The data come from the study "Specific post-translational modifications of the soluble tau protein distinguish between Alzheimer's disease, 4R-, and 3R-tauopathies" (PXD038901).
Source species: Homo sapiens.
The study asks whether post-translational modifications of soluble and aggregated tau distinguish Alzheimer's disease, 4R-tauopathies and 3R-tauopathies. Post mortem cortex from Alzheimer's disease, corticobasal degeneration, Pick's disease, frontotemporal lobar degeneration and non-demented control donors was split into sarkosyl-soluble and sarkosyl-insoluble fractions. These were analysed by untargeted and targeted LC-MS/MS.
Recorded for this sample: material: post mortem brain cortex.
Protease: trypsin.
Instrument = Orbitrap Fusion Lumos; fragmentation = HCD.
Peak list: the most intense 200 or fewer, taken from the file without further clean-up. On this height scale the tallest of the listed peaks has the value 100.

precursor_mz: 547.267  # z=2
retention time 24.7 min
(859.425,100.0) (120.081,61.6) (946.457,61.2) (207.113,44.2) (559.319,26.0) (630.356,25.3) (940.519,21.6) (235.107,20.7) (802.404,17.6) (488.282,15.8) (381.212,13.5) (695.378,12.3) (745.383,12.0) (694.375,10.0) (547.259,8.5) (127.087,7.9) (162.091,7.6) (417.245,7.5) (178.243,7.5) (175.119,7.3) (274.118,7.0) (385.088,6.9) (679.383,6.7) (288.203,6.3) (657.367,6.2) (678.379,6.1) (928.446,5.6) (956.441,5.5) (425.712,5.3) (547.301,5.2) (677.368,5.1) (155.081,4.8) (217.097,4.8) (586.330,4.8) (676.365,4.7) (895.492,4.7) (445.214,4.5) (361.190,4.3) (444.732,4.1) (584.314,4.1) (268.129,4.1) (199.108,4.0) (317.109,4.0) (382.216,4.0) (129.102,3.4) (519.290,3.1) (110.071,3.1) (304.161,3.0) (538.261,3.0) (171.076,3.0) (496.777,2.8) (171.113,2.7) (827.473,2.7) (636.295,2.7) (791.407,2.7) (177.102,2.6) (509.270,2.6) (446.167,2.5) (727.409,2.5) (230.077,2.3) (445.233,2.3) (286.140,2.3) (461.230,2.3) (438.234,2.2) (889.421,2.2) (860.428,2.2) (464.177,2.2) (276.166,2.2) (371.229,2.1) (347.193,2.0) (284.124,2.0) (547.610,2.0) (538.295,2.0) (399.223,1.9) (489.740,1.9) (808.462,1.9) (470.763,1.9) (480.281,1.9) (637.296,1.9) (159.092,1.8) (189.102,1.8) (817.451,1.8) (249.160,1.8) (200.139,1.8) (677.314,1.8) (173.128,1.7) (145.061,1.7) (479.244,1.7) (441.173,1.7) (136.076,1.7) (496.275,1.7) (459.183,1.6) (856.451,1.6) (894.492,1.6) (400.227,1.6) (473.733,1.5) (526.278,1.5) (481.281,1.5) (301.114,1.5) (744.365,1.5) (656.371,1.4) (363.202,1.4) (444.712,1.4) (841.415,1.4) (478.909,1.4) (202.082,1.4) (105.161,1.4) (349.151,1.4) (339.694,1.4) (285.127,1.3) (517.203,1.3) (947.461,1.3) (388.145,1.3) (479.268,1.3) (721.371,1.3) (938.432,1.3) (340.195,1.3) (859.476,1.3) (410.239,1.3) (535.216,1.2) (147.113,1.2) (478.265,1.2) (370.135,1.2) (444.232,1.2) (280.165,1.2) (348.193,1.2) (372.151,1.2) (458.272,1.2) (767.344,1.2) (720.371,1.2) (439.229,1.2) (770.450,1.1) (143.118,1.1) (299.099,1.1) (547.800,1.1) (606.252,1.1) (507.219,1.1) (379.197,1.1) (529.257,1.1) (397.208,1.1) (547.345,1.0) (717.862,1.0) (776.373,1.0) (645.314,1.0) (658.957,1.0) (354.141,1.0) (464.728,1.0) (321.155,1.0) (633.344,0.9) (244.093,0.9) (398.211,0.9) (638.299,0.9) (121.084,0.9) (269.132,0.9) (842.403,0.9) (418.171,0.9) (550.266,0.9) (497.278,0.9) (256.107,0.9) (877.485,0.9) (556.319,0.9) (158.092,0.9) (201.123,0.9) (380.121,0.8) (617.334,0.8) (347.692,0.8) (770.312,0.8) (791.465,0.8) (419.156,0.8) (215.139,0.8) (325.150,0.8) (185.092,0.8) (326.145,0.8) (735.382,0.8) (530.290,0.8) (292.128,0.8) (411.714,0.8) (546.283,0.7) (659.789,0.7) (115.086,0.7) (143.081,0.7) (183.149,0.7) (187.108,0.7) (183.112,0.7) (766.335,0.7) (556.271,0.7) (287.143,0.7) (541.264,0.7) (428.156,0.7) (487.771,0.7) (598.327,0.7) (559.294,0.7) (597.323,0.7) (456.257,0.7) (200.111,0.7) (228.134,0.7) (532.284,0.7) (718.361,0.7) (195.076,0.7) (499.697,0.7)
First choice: FSGGDAAALER
Confidence: 99%
Modified residues: none | Molecular formula: C46H72N14O17 | Intensity explained: 55% | Cleavages seen: 10 of 10 | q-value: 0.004 | Source protein: Laminin subunit beta-2 (LAMB2, P55268) | Residues: 730-740 | Protein's organism: Homo sapiens | Observed mass: 1092.519 Da | Peptide ends: one end was not made by the enzyme | Residues the ladder does not order: none
Interpreted peaks: internal-AA-CO at 115.086, immonium F at 120.081, immonium F iso1 at 121.084, internal-AA at 143.081, internal-SG at 145.061, y1-NH3+ at 158.092, y1+ at 175.119, internal-SGG at 202.082, a2+ at 207.113, b2-H2O+ at 217.097, internal-GGD at 230.077, b2+ at 235.107, internal-GDA at 244.093, b3-H2O+ at 274.118, y5++ at 280.165, b3+ at 292.128, internal-GGDA at 301.114, y2+ at 304.161, internal-SGGD at 317.109, a4+ at 321.155, b4+ at 349.151, y3+ at 417.245, b5-H2O+ at 446.167, b5+ at 464.177, y10-H2O++ at 464.728, y10++ at 473.733, y4+ at 488.282, a6+ at 507.219, b6-H2O+ at 517.203, b6+ at 535.216, p-H2O++ at 538.261, y5+ at 559.319, b7+ at 606.252, y6+ at 630.356, y7+ at 745.383, y8+ at 802.404, y9-H2O+ at 841.415, y9-NH3+ at 842.403, y9+ at 859.425, y9+ iso1 at 860.428, y10-H2O+ at 928.446, y10+ at 946.457, y10+ iso1 at 947.461